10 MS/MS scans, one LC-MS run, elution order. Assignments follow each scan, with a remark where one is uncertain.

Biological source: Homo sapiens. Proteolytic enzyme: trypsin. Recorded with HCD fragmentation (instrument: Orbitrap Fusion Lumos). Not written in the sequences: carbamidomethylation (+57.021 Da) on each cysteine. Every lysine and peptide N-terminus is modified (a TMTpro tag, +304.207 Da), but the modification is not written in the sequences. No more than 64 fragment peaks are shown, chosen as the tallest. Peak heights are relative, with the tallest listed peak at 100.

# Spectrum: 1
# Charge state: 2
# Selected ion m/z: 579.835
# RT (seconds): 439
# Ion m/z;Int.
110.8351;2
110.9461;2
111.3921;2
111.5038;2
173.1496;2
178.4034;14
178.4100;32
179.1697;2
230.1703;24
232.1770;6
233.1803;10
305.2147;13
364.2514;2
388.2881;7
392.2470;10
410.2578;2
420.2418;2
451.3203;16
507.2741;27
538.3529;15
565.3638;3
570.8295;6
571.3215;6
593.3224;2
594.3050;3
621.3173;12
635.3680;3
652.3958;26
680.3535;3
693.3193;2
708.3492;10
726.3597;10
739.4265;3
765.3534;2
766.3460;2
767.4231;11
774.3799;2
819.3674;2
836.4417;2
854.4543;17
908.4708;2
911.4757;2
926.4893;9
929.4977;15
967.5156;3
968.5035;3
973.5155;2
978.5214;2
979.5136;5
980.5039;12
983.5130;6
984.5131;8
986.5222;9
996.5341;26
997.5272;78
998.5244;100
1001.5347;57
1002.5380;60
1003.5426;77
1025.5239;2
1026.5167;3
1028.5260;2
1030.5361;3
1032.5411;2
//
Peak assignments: no assignments
Proposed sequence: unassigned

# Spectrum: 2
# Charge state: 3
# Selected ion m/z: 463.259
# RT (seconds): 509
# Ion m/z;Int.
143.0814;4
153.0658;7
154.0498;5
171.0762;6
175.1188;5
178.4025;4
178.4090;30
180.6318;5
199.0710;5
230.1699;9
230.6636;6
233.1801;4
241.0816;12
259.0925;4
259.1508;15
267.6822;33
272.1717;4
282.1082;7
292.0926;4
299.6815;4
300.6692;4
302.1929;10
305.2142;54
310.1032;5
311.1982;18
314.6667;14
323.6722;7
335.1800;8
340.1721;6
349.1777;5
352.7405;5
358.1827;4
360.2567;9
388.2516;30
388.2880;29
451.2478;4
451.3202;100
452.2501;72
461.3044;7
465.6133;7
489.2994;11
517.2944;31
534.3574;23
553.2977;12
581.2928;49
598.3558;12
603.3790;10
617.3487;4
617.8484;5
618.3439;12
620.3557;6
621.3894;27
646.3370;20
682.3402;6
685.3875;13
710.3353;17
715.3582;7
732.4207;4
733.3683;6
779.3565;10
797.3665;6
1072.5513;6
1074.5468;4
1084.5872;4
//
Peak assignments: no assignments
Proposed sequence: none found

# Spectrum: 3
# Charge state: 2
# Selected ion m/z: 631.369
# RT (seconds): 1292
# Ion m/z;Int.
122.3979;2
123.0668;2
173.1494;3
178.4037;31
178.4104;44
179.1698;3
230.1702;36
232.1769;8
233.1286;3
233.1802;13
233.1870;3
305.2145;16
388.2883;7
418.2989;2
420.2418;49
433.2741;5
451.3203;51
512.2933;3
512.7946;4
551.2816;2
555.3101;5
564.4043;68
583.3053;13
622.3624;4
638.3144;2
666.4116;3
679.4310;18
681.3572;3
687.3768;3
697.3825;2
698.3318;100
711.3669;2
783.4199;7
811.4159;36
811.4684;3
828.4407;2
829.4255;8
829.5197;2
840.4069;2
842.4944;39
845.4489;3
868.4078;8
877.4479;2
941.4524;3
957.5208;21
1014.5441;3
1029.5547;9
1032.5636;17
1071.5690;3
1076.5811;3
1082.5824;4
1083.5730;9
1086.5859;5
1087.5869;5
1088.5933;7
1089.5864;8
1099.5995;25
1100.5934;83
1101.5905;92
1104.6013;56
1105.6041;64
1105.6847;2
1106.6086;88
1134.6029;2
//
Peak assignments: no assignments
Proposed sequence: no peptide assigned

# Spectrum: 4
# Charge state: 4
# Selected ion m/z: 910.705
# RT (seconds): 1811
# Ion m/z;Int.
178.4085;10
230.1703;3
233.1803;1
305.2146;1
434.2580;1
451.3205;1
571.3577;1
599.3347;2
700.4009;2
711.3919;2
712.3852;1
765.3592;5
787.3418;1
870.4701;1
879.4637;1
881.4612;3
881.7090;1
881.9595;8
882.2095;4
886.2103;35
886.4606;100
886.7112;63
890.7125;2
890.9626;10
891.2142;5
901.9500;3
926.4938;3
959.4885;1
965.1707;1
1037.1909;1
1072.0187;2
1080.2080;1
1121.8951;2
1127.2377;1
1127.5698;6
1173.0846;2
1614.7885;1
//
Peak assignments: no assignments
Proposed sequence: unidentified

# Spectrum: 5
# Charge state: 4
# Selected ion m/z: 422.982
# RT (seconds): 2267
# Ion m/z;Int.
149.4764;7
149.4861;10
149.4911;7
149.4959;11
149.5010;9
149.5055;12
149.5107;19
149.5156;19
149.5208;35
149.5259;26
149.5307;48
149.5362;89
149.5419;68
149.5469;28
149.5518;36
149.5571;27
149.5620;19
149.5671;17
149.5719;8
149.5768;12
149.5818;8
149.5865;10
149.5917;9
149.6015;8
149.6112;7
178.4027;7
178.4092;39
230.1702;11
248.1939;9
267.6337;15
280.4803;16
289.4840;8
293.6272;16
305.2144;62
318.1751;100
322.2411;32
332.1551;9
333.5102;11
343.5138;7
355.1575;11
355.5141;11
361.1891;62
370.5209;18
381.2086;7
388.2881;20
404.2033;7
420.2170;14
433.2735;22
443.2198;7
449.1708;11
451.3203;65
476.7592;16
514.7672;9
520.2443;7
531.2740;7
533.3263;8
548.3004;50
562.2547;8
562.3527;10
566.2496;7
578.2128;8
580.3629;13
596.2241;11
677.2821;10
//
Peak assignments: no assignments
Proposed sequence: no confident match

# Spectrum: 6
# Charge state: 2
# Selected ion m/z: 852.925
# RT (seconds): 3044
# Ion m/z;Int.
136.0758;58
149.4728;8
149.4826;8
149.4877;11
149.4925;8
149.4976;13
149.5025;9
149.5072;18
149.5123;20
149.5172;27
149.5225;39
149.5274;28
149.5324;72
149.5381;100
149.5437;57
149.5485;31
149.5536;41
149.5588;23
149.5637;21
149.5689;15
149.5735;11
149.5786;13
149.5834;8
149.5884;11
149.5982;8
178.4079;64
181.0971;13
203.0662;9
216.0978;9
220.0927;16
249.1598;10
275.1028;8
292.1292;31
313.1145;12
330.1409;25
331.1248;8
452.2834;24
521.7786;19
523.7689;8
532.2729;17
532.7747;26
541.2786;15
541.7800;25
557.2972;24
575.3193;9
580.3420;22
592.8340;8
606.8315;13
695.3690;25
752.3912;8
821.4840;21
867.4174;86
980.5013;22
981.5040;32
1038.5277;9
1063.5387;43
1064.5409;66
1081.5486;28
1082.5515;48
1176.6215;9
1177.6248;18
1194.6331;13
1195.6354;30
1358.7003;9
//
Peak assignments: no assignments
Proposed sequence: unknown

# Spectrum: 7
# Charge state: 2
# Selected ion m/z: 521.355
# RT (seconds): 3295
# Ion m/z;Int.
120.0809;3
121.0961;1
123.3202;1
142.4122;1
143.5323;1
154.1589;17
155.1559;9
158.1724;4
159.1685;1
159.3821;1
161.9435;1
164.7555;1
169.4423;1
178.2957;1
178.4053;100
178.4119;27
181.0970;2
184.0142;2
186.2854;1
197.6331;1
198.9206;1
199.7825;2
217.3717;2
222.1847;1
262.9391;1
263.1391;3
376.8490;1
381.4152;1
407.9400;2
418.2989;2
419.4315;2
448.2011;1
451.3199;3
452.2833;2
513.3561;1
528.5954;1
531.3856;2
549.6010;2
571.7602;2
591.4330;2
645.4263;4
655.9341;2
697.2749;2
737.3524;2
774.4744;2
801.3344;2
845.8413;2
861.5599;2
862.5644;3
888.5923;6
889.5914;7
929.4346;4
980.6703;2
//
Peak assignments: no assignments
Proposed sequence: not identified

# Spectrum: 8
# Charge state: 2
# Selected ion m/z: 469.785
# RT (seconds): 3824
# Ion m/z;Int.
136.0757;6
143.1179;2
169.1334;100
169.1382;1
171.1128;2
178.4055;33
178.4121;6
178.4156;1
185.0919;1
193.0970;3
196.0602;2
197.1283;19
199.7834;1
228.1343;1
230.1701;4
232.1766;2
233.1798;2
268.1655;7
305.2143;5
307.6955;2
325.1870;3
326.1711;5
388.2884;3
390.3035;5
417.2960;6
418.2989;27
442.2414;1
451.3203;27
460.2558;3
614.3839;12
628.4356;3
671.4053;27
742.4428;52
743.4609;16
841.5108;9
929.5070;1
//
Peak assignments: no assignments
Proposed sequence: not identified

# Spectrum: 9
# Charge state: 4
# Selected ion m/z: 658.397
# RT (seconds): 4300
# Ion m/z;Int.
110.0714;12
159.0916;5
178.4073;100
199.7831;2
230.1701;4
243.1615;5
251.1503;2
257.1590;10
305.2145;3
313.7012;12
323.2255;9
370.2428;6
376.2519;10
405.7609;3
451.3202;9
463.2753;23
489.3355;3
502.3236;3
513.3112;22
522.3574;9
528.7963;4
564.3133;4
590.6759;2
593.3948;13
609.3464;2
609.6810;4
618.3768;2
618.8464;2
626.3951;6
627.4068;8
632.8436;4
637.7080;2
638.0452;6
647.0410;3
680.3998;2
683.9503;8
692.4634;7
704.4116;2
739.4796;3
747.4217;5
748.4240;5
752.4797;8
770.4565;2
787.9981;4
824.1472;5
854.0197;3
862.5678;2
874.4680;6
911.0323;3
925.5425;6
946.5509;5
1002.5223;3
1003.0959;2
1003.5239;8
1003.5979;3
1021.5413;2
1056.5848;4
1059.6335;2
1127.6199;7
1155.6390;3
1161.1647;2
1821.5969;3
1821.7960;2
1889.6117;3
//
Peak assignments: no assignments
Proposed sequence: none found

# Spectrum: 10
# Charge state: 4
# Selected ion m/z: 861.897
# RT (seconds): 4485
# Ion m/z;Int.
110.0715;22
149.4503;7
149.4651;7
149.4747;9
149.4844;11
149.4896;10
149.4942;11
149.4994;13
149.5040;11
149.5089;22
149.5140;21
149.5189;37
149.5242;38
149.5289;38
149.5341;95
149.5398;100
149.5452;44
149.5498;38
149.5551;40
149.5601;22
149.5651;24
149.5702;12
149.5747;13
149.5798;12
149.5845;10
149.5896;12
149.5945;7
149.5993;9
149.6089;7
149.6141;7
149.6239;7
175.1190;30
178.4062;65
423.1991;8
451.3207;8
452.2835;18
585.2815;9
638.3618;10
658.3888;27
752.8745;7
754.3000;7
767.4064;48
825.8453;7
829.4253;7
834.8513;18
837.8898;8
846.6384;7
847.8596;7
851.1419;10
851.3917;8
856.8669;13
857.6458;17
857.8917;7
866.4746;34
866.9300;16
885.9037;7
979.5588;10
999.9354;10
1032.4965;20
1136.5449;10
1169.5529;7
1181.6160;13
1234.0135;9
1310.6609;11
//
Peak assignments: no assignments
Proposed sequence: no peptide assigned